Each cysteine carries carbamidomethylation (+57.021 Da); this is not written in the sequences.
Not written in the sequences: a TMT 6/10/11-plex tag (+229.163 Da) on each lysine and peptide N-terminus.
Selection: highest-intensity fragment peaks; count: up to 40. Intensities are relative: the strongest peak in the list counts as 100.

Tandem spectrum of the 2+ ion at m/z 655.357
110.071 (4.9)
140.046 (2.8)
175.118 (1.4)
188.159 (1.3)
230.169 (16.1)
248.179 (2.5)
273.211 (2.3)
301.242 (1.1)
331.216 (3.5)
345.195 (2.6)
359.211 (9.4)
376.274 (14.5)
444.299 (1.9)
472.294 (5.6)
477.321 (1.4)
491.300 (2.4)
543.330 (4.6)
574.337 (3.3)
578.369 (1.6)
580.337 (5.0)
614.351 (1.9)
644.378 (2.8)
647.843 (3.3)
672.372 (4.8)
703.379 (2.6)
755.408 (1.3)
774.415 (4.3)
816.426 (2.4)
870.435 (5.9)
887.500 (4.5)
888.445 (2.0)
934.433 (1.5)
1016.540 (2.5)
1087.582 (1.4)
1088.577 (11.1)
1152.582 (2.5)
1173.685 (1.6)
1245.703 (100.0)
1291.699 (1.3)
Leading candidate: ELAEM[+15.9949]DK
Conf.: 99%
PTMs: oxidation on M5 | Chemical formula: C50[13C]8H98N10[15N]2O19S | Matched intensity: 36% | Protein match: ShKT domain-containing protein (NEMVEDRAFT_v1g241092, A7RW24) | Position in protein: 43-49 | Taxon: Nematostella vectensis | Order taken from the database: none
Ion assignments: whole tag (230.169); y(1) (376.274); b(1) (359.211); b(6)-CH4SO (870.435); b(2) (472.294); b(4) (672.372); b(3) (543.330); y(6)-CH4SO (887.500); y(5)-CH4SO (774.415); a(1) (331.216); y(3)-CH4SO (574.337); a(4) (644.378); y(4)-CH4SO (703.379); y(2) (491.300); a(2) (444.299); b(6) (934.433); b(5)-CH4SO (755.408)

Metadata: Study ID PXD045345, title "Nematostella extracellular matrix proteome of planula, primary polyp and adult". Species sampled: Nematostella vectensis. The sample: material: decellularized mesoglea (extracellular matrix). Peptides were generated by digestion with trypsin. The spectra were recorded on Q Exactive.